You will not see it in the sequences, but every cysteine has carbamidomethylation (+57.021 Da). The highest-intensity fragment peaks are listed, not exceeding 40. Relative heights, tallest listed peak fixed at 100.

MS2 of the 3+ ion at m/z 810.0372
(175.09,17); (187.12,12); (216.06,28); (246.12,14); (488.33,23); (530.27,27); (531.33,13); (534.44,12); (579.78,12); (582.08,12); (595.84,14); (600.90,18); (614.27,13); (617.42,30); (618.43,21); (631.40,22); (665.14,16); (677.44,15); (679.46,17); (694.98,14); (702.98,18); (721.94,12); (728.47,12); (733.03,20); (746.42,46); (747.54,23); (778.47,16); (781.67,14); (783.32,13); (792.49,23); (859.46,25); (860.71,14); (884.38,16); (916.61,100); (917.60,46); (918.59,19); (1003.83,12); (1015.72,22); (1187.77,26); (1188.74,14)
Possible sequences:
- SQSQVTFCDSTGDVGLEEELAR 0.99
PTMs: only the fixed ones; Elemental formula: C99H158N28O41S; Share of listed intensity explained: 64%; Bond coverage: 13 of 21; Protein: Uncharacterized protein (TGME49_320030, A0A125YRH1); Protein's organism: Toxoplasma gondii; Precursor neutral mass: 2427.090 Da
Peak assignments: y1 at 175.09 | b2 at 216.06 | y2 at 246.12 | y4 at 488.33 | b5 at 530.27 | b5 isotope at 531.33 | b6-NH3 at 614.27 | y5 at 617.42 | b6 at 631.40 | y13-H2O^2 at 679.46 | y6-H2O at 728.47 | y6 at 746.42 | y6 isotope at 747.54 | b7 at 778.47 | y7 at 859.46 | y8 at 916.61 | y8 isotope at 917.60 | y9 at 1015.72 | y11 at 1187.77 | y11 isotope at 1188.74

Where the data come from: The sample was taken from Toxoplasma gondii. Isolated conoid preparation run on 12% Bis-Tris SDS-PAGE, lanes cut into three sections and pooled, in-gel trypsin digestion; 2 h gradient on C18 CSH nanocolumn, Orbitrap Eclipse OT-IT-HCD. Proteins were proteolysed with trypsin. Instrument | Orbitrap Eclipse. Fragment m/z values are accurate only to about 0.5.